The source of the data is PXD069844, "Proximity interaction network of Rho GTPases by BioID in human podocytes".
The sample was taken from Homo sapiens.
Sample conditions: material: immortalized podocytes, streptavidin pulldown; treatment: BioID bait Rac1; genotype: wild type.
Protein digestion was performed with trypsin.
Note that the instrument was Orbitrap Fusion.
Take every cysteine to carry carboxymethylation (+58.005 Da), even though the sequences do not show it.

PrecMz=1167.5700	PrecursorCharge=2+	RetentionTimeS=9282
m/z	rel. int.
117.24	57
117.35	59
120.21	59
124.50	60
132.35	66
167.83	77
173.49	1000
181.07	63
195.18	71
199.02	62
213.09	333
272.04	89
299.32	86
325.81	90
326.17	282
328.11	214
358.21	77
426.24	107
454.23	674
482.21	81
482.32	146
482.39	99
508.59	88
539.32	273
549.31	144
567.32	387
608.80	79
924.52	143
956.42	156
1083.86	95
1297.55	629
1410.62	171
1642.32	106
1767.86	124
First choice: PDLQLPFLLPEDGYSCDVVR 90%
Monoisotopic mass: 2333.1249 Da
Cleavages seen: 7 of 19
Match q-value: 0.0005
Organism: Homo sapiens
Termini: one end was not made by the enzyme
Residues the ladder does not order: P1-D2, P6-L8, P10-D12, G13-R20
Fragment ions:
b2	213.09
b3	326.17
internal-LPF	358.21
a4	426.24
b4	454.23
a5	539.32
b5-H2O	549.31
b5	567.32
b8	924.52
y8	956.42
y11	1297.55
y12	1410.62